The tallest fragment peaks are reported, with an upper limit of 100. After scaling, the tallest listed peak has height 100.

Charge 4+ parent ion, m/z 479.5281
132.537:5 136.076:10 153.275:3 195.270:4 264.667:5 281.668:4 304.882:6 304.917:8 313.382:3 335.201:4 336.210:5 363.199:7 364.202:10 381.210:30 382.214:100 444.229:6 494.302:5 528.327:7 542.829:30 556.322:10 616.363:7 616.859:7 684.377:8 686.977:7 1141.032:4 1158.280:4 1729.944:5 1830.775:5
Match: SARAGLQFPVGRIHRHL
Confidence in the match: fairly high, 90%
Runners-up: -
Mass error: +1.1 ppm
Explained intensity: 26%
Cleavages seen: 5 of 16
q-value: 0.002
Neutral mass: 1914.083 Da
Order taken from the database: S1-L6, V10-I13, H14-L17
Assigned peaks: y_9^2 (542.829), b_6 (556.322), b_7 (684.377), y_10^2 iso1 (616.859), a_6 (528.327), y_10^2 (616.363), y_8^2 (494.302), y_4^2 (281.668)

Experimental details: This one is from Hermetia illucens. The samples were not digested with a protease. MS/MS on Q Exactive HF-X, fragmentation by HCD.